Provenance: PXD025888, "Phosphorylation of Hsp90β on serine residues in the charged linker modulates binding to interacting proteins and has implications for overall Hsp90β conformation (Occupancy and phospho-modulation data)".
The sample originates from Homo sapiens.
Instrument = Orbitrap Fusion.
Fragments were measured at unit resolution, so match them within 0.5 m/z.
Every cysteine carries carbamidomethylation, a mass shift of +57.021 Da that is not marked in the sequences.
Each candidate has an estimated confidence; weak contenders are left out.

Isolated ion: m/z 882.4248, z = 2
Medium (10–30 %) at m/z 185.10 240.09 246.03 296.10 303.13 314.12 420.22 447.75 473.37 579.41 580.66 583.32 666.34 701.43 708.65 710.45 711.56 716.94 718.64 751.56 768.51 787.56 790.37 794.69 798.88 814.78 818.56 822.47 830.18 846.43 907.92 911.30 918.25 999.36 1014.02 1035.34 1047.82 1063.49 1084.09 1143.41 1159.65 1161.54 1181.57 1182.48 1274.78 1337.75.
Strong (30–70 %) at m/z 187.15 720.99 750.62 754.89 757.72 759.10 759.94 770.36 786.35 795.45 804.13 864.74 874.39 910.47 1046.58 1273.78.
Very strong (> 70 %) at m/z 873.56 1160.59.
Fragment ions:
ion	m/z
y(1)	185.10
y(2)	314.12
y(4)	579.41
y(5)	666.34
y(6)	795.45
y(7)	910.47
y(8)	1046.58
y(9)	1160.59
y(10)	1273.78
b(2)	246.03
b(3)	303.13
b(14)^2	790.37
prec-H2O^2	873.56
y(7) 13C	911.30
y(9) 13C	1161.54
y(10) 13C	1274.78
Potential peptides:
- MNGSTLNK[Label:13C(6)15N(2)]DESK[Label:13C(6)15N(2)]EER[Label:13C(6)15N(4)] (firm, 99%)
PTMs: a heavy SILAC label on K8, a heavy SILAC label on K12 and a heavy SILAC label on R15 | Cleavages seen: 11 of 14 | Protein's organism: Homo sapiens | Measured neutral mass: 1762.835 Da | Stretches of unproven order: M1-N2, S4-T5, K12-E13